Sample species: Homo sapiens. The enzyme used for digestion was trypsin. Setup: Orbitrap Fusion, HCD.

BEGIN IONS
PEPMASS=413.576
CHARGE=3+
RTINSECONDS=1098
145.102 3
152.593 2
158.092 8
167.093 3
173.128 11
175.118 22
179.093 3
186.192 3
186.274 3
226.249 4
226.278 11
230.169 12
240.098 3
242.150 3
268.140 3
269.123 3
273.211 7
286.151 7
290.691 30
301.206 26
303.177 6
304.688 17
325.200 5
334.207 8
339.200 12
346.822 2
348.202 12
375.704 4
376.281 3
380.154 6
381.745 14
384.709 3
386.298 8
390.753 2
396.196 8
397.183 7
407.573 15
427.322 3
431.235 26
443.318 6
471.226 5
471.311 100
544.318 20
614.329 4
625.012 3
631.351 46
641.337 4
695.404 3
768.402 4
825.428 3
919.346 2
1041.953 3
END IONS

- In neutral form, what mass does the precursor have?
  Taking the proton mass 1.00728 off the m/z and then multiplying by 3 gives 1237.706 Da.

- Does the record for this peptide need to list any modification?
  Yes, it bears a TMT 6/10/11-plex tag on the N-terminus.

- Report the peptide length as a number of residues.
  Residues: 9.

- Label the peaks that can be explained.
  175.118: y1 +R, 303.177: y2 +Q, 431.235: y3 +Q, 544.318: y4 +I, 631.351: y5 +S, 768.402: y6 +H, 384.709: y6++, 825.428: y7 +G, 301.206: b1 +[TMT6plex]-A, 471.311: b3 +LG, 304.688: b4++ +H, 695.404: b5 +S, 348.202: b5++, 158.092: y1-NH3, 286.151: y2-NH3, 614.329: y5-NH3, 375.704: y6-H2O++, 339.200: b5-H2O++, 273.211: a1, 386.298: a2, 443.318: a3, 407.573: precursor-H2O+++, 242.150: int. IQ, 230.169: cleaved tag

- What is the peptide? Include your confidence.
  [TMT6plex]-ALGHSIQQR (99%)

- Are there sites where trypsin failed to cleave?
  Missed sites: 0.

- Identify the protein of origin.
  Mitochondrial potassium channel (CCDC51, Q96ER9), residues 66 to 74.